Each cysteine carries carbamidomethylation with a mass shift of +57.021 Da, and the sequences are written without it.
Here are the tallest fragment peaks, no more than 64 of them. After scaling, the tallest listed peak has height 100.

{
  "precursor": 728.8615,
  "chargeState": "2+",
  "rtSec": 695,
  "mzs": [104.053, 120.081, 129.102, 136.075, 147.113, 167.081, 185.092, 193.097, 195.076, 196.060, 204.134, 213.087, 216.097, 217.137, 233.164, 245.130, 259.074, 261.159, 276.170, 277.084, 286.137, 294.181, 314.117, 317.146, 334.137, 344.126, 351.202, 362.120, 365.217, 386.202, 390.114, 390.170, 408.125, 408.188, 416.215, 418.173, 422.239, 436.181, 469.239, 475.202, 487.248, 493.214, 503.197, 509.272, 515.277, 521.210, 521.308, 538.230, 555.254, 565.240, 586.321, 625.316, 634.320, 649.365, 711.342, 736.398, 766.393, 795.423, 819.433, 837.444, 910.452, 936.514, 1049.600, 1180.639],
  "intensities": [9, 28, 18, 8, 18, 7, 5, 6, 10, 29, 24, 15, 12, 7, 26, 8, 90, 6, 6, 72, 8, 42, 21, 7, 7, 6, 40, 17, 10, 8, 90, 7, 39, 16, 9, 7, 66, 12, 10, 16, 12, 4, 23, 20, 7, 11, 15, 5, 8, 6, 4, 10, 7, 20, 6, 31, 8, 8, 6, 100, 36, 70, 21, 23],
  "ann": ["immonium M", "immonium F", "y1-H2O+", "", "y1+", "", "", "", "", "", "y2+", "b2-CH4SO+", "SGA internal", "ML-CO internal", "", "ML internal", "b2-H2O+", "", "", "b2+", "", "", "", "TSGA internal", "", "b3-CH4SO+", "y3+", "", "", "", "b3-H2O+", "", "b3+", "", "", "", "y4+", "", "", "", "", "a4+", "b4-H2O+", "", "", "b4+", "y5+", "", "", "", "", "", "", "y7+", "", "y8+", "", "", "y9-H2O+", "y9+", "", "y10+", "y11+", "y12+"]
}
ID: EM[+15.9949]MLVTSGAVAFGK (confidence 0.99)
Monoisotopic mass: 1455.7102 Da | Cleavages seen: 11 of 13 | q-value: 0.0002 | Neutral mass: 1455.708 Da | Residues whose order the peaks leave open: E1-M2, G8-A9

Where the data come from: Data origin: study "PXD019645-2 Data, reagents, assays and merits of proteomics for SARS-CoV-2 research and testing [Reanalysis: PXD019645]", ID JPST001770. The digestion used trypsin. Instrument used: Orbitrap Fusion Lumos.